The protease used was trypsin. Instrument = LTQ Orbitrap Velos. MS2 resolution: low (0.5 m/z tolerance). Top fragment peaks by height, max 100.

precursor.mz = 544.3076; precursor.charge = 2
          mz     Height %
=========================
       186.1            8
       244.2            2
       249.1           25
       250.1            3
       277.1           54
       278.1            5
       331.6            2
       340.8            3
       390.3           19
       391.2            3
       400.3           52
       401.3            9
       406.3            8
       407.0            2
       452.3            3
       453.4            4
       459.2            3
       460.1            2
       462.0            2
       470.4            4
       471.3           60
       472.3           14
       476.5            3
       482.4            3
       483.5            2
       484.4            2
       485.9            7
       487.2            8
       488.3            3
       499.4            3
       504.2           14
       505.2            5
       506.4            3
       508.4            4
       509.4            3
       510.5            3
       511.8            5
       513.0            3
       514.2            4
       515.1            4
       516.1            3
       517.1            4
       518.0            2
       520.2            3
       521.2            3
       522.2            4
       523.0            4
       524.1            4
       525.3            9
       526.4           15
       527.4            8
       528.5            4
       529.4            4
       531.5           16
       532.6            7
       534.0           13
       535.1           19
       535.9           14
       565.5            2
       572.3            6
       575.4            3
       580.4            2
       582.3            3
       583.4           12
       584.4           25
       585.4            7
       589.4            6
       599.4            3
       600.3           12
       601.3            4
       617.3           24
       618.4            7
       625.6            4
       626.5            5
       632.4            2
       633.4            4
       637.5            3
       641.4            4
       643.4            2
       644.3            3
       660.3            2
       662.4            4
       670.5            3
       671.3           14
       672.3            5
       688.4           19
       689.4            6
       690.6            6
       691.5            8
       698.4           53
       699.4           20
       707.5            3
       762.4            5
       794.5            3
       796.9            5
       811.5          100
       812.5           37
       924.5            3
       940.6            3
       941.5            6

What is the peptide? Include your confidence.
FELNLAPGVK (prob. 99%)

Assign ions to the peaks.
- 249.1: a2
- 277.1: b2
- 390.3: b3
- 391.2: b3 M+1
- 400.3: y4
- 401.3: y4 M+1
- 406.3: y8++
- 471.3: y5
- 472.3: y5 M+1
- 487.2: b4-NH3
- 488.3: b4-NH3 M+1
- 504.2: b4
- 505.2: b4 M+1
- 584.4: y6
- 585.4: y6 M+1
- 599.4: b5-H2O
- 600.3: b5-NH3
- 601.3: b5-NH3 M+1
- 617.3: b5
- 618.4: b5 M+1
- 671.3: b6-NH3
- 672.3: b6-NH3 M+1
- 688.4: b6
- 689.4: b6 M+1
- 698.4: y7
- 699.4: y7 M+1
- 794.5: y8-NH3
- 811.5: y8
- 812.5: y8 M+1
- 924.5: b9-NH3
- 940.6: y9
- 941.5: b9

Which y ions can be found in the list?
y4, y5, y6, y7, y8 and y9.

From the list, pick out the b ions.
b2, b3, b4, b5, b6 and b9.

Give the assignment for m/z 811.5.
m/z 811.5 represents y8, namely the last 8 residues (LNLAPGVK), charge 1+.